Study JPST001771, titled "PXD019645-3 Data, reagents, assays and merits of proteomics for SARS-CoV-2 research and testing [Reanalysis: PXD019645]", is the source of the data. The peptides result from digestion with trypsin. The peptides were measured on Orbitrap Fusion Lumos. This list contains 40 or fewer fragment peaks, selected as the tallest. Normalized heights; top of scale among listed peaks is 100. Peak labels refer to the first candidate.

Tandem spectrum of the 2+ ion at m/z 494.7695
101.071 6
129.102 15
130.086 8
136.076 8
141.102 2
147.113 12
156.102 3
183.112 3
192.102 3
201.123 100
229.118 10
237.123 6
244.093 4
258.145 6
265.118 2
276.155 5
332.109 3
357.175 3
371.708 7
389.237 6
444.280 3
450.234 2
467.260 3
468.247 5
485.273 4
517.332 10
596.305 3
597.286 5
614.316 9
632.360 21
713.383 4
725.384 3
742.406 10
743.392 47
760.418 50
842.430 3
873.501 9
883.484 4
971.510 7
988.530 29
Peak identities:
147.11  y1
276.16  y2
389.24  y3
517.33  y4
632.36  y5
760.42  y6
873.50  y7
229.12  b2
357.18  b3
713.38  b6
842.43  b7
129.10  y1-H2O
130.09  y1-NH3
258.15  y2-H2O
742.41  y6-H2O
743.39  y6-NH3
371.71  y6-H2O(2+)
201.12  a2
988.53  precursor
244.09  int(QD)
485.27  int(IQDK)
101.07  imm. Q
Suggested sequence: DIQDKLEK
Probability correct: 0.99
Modified residues: none
Elemental formula: C42H73N11O16
Calculated mass: 987.5237 Da
Matched intensity: 83%
Cleavages seen: 7 of 7
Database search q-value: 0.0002
Stretches of unproven order: none